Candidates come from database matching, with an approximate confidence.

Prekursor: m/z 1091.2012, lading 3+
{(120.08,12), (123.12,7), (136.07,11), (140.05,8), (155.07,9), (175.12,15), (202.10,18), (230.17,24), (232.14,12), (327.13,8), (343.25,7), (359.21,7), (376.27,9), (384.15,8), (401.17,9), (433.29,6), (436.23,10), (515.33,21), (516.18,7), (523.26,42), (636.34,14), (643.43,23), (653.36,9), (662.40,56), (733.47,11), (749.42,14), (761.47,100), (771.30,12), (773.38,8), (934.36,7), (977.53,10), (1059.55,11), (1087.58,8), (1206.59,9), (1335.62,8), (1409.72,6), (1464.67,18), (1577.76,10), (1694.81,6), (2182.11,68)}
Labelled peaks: y1+ (175.12) | y2+ (232.14) | y4+ (436.23) | y5+ (523.26) | y6+ (636.34) | y7+ (749.42) | y9+ (977.53) | y11+ (1206.59) | y12+ (1335.62) | y13+ (1464.67) | y14+ (1577.76) | b1+ (343.25) | b3+ (515.33) | b4+ (662.40) | b5+ (761.47) | b8+ (1087.58) | b13+ (1694.81) | a5+ (733.47) | internal-PND (327.13) | internal-PNDG (384.15) | Imm-F (120.08) | Imm-Y (136.07) | whole tag (230.17)
Possible peptides: {"(tmt)-ITAFVPNDGC(cam)LNYIEENDEVLISGFGR": "90%"}
PTMs: a TMT 6/10/11-plex tag on the N-terminus and carbamidomethylation on C10 | Molecular formula: C142[13C]4H224N35[15N]O47S | Calculated monoisotopic mass: 3270.6070 Da | Precursor mass error: -7.7 ppm | Explained intensity: 66% | Cleavages seen: 16 of 26 | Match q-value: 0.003 | Protein match: Small ribosomal subunit protein uS12 (NEMVEDRAFT_v1g177191, A7RFJ1) | Location: 81-107 | Species: Nematostella vectensis | Neutral mass: 3270.582 Da

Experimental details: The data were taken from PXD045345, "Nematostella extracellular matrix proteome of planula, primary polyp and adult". The sample is from Nematostella vectensis. Conditions of this sample: material: decellularized mesoglea (extracellular matrix). Digestion protease: trypsin. The spectra were recorded on Q Exactive.